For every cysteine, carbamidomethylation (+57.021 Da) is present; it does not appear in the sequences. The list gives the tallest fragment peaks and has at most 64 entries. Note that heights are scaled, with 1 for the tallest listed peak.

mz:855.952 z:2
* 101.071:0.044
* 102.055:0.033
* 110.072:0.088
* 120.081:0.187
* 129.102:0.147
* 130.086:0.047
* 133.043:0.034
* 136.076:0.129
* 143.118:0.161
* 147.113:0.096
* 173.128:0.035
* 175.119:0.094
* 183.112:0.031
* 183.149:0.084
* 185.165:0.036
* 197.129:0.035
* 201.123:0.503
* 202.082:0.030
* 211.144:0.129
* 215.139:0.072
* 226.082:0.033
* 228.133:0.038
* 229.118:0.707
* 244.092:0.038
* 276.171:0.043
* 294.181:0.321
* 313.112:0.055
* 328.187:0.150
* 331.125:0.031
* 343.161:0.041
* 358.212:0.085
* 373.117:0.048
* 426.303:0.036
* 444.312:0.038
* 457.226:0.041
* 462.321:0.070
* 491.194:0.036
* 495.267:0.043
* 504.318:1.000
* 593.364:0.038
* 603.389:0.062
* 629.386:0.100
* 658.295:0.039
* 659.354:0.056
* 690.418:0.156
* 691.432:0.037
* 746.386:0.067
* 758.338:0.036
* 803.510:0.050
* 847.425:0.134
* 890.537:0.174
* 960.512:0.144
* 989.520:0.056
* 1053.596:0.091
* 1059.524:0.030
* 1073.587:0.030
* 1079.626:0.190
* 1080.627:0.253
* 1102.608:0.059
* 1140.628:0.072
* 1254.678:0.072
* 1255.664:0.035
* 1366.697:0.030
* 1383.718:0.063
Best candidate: DLVENSYSISVPIFK
P(correct): 99%
Alternative assignments: none close
PTMs: none
Share of listed intensity explained: 68%
Identified fragments: E immonium at 102.055, F immonium at 120.081, y1-H2O at 129.102, y1-NH3 at 130.086, Y immonium at 136.076, y1 at 147.113, PI-CO internal at 183.149, VP internal at 197.129, a2 at 201.123, NS internal at 202.082, PI internal at 211.144, EN-H2O internal at 226.082, b2 at 229.118, EN internal at 244.092, y2-H2O at 276.171, y2 at 294.181, ENS-H2O internal at 313.112, b3 at 328.187, ENS internal at 331.125, VEN internal at 343.161, PIF internal at 358.212, b4 at 457.226, y4 at 504.318, y5 at 603.389, y6 at 690.418, y7 at 803.510, y8 at 890.537, y9 at 1053.596, y10 at 1140.628, y11 at 1254.678, y12-NH3 at 1366.697, y12 at 1383.718

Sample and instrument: Species: Homo sapiens. Conditions of this sample: material: liver tissue; method: LC-MS/MS, Q Exactive HF. Fragmentation type: HCD.